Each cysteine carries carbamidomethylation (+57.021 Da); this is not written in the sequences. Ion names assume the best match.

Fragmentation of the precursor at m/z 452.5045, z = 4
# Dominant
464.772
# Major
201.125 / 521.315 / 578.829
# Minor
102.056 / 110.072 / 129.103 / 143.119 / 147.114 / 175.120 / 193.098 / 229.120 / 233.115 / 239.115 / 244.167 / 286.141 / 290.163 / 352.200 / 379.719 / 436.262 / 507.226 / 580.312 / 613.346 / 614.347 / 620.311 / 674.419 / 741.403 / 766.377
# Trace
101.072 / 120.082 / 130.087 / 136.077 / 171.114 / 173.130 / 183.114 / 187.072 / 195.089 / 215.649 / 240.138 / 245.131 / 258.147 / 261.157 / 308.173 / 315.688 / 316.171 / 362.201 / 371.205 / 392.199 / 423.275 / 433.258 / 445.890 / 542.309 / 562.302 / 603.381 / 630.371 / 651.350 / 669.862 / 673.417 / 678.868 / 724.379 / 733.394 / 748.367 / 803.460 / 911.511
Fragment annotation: 175.120 is y1 +R; 215.649 is y3²⁺ +RV; 630.371 is y5 +AE; 315.688 is y5²⁺; 379.719 is y6²⁺ +Q; 436.262 is y7²⁺ +I; 464.772 is y8²⁺ +G; 521.315 is y9²⁺ +I; 578.829 is y10²⁺ +D; 614.347 is y11²⁺ +A; 678.868 is y12²⁺ +E; 239.115 is b2 +HT; 352.200 is b3 +L; 580.312 is b5 +VE; 651.350 is b6 +A; 766.377 is b7 +D; 542.309 is y4-NH3; 613.346 is y5-NH3; 741.403 is y6-NH3; 371.205 is y6-NH3²⁺; 911.511 is y8-NH3; 669.862 is y12-H2O²⁺; 433.258 is b4-H2O; 562.302 is b5-H2O; 748.367 is b7-H2O; 143.119 is int(IG-CO); 171.114 is int(IG); 187.072 is int(AD); 201.125 is int(VE-CO); 229.120 is int(VE); 286.141 is int(DIG); 101.072 is imm(Q); 102.056 is imm(E); 110.072 is imm(H)
Leading candidate: HTLVEADIGIQAERVR (almost certain, 99%)
Formula: C77H131N25O25; Organism: Homo sapiens

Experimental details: The sample was prepared from Homo sapiens. Sample details: method: Q Exactive, LC-MS/MS. Digestion enzyme: trypsin. Fragmented using HCD.